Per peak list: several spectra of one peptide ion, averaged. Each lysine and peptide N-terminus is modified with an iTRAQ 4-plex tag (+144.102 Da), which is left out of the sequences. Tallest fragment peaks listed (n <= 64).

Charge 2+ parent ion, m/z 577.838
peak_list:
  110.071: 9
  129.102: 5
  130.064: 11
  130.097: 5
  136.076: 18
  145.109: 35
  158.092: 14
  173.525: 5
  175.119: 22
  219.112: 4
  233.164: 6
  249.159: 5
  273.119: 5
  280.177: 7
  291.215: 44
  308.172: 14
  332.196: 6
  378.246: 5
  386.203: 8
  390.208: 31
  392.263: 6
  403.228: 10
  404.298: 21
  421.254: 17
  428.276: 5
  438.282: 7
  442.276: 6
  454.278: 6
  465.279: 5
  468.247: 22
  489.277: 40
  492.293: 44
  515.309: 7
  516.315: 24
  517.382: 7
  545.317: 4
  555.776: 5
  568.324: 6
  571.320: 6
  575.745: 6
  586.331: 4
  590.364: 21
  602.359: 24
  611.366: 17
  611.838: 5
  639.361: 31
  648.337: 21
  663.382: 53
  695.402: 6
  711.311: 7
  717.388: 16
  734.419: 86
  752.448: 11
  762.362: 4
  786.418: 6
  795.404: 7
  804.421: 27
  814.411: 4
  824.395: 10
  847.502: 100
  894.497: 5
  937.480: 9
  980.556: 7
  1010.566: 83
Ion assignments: y1 +R at 175.119, y3 +LD at 403.228, y4 +L at 516.315, y5 +F at 663.382, y5^2 at 332.196, y6 +A at 734.419, y7 +I at 847.502, b1 +Y at 308.172, b2 +I at 421.254, b3 +A at 492.293, b4 +F at 639.361, b5 +L at 752.448, b7 +LD at 980.556, y1-17 at 158.092, y2-17 at 273.119, y3-17 at 386.203, y6-17 at 717.388, a1 at 280.177, a4 at 611.366, int. AF at 219.112, int. FLLD at 489.277, imm Y at 136.076, intact tag at 145.109
Putative peptide: YIAFLLDR (prob. 0.99)
Modifications: only the fixed ones
Formula: C53[13C]3H87N12[15N]O13
Monoisotopic mass: 1153.6617 Da
Intensity explained: 55%
Residues whose order the peaks leave open: L6-D7

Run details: The biological material was derived from Plasmodium falciparum. The method of fragmentation was HCD.